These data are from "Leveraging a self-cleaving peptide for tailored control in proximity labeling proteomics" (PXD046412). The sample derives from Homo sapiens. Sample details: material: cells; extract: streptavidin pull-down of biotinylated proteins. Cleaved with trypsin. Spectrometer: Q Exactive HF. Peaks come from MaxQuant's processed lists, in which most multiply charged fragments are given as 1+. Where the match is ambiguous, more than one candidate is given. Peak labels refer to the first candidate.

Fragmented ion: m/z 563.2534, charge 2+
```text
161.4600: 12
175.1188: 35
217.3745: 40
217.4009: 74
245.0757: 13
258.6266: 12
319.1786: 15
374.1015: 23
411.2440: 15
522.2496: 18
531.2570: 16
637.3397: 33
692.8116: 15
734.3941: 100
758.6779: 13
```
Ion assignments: 175.1188 y1 +R; 411.2440 y3 +HV; 637.3397 y5 +PE; 319.1786 y5++; 734.3941 y6 +P; 245.0757 b2 +ED; 374.1015 b3-H2O; 531.2570 prec-CH4SO++
Shortlist:
1) EDM(+15.99)PPEHVR (almost certain, 99%)
PTMs: oxidation on M3
Formula: C46H72N14O17S
Monoisotopic mass: 1124.4921 Da
Mass error: +0.2 ppm
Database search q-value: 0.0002
Source protein: Pre-mRNA-processing-splicing factor 8 (PRPF8, Q6P2Q9)
Organism: Homo sapiens
Stretches of unproven order: E1-D2, P5-E6, H7-V8